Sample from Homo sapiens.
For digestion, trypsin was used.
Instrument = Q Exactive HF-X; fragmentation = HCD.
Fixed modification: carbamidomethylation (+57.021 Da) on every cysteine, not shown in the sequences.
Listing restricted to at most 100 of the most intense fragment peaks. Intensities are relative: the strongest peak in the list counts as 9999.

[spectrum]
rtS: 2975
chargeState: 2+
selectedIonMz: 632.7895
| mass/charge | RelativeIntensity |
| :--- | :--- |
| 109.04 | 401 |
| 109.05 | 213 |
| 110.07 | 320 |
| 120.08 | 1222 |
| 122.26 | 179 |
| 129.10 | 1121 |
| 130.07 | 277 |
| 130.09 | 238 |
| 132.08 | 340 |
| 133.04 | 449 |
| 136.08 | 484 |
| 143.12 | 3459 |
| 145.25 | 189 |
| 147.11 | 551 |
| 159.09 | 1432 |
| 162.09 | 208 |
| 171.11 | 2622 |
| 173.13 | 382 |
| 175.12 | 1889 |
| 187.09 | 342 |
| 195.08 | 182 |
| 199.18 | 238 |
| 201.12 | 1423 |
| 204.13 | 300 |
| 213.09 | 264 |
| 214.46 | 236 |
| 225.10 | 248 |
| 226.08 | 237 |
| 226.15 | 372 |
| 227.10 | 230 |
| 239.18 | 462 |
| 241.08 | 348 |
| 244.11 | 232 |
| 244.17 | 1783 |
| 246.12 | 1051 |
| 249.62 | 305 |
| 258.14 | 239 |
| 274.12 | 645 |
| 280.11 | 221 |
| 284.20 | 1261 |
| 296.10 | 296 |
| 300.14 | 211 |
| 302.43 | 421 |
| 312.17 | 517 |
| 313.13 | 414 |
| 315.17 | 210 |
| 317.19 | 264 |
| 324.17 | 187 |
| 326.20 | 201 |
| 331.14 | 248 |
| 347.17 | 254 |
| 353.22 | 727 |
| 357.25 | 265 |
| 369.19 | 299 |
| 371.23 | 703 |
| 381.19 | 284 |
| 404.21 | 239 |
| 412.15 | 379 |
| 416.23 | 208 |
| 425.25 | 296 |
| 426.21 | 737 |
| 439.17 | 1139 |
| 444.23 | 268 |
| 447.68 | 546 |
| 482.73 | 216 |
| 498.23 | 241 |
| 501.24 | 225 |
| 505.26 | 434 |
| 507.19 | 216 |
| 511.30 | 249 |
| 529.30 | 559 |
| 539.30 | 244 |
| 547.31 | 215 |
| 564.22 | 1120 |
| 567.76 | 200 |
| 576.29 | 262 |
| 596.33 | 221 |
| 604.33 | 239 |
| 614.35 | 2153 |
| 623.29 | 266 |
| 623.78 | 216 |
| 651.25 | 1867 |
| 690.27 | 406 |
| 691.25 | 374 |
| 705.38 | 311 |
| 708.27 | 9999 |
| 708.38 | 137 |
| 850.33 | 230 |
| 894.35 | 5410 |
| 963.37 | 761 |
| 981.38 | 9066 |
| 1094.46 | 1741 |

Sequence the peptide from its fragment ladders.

Precursor at m/z 632.7895 and 2+, hence neutral mass 1263.564 Da.

y-ion series, C-terminus onward, starting at 19.018 (water plus a proton):
y1 175.12: +156.10 = R
y3 347.17: +172.05 = possibly D + G (order not shown)
y4 507.19: +160.02 = C(+57.02)
y5 564.22: +57.03 = G
y6 651.25: +87.03 = S
y7 708.27: +57.02 = G
y8 894.35: +186.08 = W
y9 981.38: +87.03 = S
y10 1094.46: +113.08 = L/I
Last y -> MH+ (whole peptide): 170.11 = possibly A + V, or G + L/I (order not shown)

b ladder, read from the N-terminal end, beginning with a proton (1.007):
b2 171.11: +170.10 = possibly A + V, or G + L/I (order not shown)
b3 284.20: +113.09 = L/I
b4 371.23: +87.03 = S

Result: (170.10 Da)LSWGSGC(172.05 Da)R, incomplete where a mass is shown. L = Leu or Ile.

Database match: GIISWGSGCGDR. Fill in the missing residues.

GI weighs 170.106, for the gap of 170.10.
GD weighs 172.048, for the gap of 172.05.
The whole peptide comes to 1263.567 Da, against 1263.564 measured.

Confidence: firm
Fragment annotation: 133.04 -> imm(C(cam)), 143.12 -> a(2), 159.09 -> imm(W), 171.11 -> b(2), 173.13 -> internal-IS-CO, 175.12 -> y(1), 201.12 -> internal-IS, 244.11 -> internal-WG, 246.12 -> internal-SW-CO, 274.12 -> internal-SW, 284.20 -> b(3), 313.13 -> internal-SWG-H2O, 331.14 -> internal-SWG, 347.17 -> y(3), 353.22 -> b(4)-H2O, 371.23 -> b(4), 439.17 -> y(8)-NH3^2, 447.68 -> y(8)^2, 507.19 -> y(4), 539.30 -> b(5)-H2O, 564.22 -> y(5), 623.78 -> precursor-H2O^2, 651.25 -> y(6), 690.27 -> y(7)-H2O, 691.25 -> y(7)-NH3, 708.27 -> y(7), 894.35 -> y(8), 963.37 -> y(9)-H2O, 981.38 -> y(9), 1094.46 -> y(10)